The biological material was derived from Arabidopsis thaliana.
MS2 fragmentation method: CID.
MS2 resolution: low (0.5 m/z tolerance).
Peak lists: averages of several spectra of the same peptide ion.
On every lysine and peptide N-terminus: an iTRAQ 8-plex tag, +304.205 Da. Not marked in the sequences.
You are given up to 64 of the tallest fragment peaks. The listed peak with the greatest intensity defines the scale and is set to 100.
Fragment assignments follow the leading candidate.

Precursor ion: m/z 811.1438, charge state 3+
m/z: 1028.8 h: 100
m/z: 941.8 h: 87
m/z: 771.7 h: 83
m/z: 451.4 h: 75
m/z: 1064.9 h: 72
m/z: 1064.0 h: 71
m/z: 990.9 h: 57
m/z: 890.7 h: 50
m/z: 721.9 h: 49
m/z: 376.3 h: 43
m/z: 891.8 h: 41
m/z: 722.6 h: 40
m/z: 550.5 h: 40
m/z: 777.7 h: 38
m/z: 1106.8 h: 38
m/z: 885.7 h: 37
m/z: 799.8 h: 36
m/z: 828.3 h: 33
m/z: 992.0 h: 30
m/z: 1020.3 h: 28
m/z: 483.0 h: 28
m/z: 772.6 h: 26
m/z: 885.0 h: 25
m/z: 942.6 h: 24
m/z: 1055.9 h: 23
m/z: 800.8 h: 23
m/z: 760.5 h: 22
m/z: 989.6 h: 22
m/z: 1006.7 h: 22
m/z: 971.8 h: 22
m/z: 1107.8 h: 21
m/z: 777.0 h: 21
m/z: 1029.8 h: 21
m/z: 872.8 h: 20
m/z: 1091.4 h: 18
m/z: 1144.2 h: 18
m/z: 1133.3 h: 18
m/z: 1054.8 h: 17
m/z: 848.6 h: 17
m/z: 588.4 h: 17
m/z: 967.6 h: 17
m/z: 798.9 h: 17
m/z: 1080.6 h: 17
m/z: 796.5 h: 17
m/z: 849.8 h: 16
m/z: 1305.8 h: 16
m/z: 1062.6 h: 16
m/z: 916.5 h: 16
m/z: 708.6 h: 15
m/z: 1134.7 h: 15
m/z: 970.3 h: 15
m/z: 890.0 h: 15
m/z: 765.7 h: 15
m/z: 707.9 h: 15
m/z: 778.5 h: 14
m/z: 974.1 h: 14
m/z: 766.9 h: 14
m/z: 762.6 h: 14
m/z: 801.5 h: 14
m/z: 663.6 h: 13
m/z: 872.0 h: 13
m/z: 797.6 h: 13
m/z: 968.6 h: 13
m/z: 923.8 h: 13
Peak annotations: y1 +K (451.4), y2 +V (550.5), y3 +I (663.6), y5 +LN (890.7), y6 +V (989.6), y15 2+ (1028.8), b1 +A (376.3), b7 (1062.6), b9 +NE (1305.8), b10 2+ +H (721.9), b11 2+ +V (771.7), b12 2+ +L (828.3), b13 2+ +N (885.0), b14 2+ +I (941.8), b11-H2O 2+ (762.6), y4 or y11 2+ (777.7)
Peptide: APEYLALNEHVLNIVK - confident, 99%
Calculated monoisotopic mass: 2430.4096 Da
Protein match: Protein DJ-1 homolog D (DJ1D, Q9M8R4)
Protein positions: 285-300
Organism: Arabidopsis thaliana